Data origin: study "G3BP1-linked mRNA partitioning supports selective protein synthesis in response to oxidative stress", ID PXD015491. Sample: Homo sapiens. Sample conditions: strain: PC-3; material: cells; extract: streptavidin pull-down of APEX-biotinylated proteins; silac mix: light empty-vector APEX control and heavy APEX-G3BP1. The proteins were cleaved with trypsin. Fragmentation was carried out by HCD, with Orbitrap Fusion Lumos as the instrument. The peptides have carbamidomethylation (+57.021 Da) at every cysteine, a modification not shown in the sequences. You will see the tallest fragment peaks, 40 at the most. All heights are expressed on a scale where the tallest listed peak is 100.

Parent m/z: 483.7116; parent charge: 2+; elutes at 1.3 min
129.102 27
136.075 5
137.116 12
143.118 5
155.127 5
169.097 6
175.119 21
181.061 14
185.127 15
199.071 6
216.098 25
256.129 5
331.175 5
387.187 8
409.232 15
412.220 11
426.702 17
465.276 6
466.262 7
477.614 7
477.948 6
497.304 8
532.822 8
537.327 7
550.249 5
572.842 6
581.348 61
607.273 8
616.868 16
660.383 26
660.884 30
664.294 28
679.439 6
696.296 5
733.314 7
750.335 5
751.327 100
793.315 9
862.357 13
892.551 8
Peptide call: SQSGGYSDR[Label:13C(6)15N(4)]
Estimated probability: 99%
Modified residues: a heavy SILAC label on R9
Error: +0.9 ppm
Share of listed intensity explained: 38%
Cleavages seen: 6 of 8
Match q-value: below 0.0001
Protein: Cold-inducible RNA-binding protein (CIRBP, Q14011)
Protein positions: 146-154
Neutral mass: 965.409 Da
Assigned peaks: imm Y at 136.08, y1 at 185.13, b2-NH3 at 199.07, b2 at 216.10, y3 at 387.19, y4 at 550.25, y5 at 607.27, y6 at 664.29, y7-H2O at 733.31, y7 at 751.33, y8-NH3 at 862.36